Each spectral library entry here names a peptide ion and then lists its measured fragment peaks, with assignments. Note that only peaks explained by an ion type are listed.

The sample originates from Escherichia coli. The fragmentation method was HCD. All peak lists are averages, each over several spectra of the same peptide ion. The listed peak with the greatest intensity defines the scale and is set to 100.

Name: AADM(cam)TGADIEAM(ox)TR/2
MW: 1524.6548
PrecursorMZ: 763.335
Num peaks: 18
115.087 28 a2
143.082 52 b2
175.119 20 y1
258.109 29 b3
430.241 10 y4-CH4SO
494.239 24 y4
531.749 20 y10-H2O++
559.284 11 y5-CH4SO
623.282 36 y5
672.368 17 y6-CH4SO
736.366 28 y6
787.395 18 y7-CH4SO
851.394 34 y7
858.433 12 y8-CH4SO
915.453 22 y9-CH4SO
922.428 20 y8
979.450 31 y9
1062.489 100 y10-H2O
Confidence: very likely, 95%

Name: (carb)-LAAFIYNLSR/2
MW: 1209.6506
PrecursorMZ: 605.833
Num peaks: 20
86.098 63 L/I immonium
120.081 21 F immonium
129.103 39 a1
136.076 7 Y immonium
157.098 54 b1
175.120 13 y1
191.118 6 internal AF-CO
201.124 5 internal LS
219.114 6 internal AF
228.135 100 b2
262.152 9 y2
299.172 66 b3
375.238 6 y3
446.241 13 b4
489.280 14 y4
652.343 59 y5
765.428 52 y6
912.496 57 y7
983.534 27 y8
1054.571 23 y9
Confidence: near certain, 99%